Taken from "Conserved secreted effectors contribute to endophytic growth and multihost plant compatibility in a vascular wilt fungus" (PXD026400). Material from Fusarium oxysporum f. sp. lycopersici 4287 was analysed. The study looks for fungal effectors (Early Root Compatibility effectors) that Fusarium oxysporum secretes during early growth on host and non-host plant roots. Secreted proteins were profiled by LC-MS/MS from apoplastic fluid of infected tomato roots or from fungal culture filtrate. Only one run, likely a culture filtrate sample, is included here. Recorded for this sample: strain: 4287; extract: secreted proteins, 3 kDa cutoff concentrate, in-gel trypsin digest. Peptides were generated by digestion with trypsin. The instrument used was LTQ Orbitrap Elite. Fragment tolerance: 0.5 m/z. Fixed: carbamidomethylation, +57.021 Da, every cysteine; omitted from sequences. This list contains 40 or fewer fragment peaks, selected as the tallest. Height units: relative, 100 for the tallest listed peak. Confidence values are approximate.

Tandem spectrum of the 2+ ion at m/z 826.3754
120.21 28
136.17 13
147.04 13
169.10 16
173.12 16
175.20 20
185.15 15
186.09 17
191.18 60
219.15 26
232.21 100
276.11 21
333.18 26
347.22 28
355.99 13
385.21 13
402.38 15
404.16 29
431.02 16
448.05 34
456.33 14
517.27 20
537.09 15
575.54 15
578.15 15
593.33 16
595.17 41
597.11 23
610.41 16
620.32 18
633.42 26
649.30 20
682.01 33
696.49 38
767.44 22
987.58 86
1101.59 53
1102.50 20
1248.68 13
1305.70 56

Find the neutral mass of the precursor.
A neutral mass of 1650.736 Da follows from (m/z − 1.00728) × 2.

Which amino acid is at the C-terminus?
Arginine [R].

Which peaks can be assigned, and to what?
175.20 = y1 +R; 232.21 = y2 +G; 595.17 = y5 +FTD; 696.49 = y6 +T; 767.44 = y7 +A; 987.58 = y9 +YG; 1101.59 = y10 +N; 1248.68 = y11 +F; 219.15 = b2 +AF; 404.16 = b4 +QG; 191.18 = a2; 347.22 = y3 or b3; 1305.70 = y12 or b12; 120.21 = imm F; 136.17 = imm Y; 1102.50 = y10 M+1

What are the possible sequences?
{"AFQGFNYGATFTDGR": "99%"}